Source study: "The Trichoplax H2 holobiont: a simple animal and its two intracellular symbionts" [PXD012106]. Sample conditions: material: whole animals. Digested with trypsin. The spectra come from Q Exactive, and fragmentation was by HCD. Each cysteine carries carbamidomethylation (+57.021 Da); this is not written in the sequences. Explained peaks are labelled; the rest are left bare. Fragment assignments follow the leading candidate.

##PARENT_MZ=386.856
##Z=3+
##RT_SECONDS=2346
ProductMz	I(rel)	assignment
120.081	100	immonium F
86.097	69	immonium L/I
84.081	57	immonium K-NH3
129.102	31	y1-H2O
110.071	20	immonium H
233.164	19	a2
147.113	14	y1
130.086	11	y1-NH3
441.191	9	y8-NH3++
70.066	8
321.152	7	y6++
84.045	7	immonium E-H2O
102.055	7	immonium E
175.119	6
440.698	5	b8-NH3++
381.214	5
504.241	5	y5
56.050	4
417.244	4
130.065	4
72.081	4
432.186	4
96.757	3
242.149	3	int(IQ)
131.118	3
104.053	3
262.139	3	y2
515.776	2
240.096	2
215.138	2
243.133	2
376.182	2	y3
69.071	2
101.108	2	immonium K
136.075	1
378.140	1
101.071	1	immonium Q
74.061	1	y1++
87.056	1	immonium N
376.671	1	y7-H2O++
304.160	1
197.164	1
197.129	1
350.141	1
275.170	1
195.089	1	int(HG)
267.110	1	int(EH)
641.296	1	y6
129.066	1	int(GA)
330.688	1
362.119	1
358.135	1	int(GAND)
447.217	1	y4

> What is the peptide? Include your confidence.
FIQEHGANDK (99%)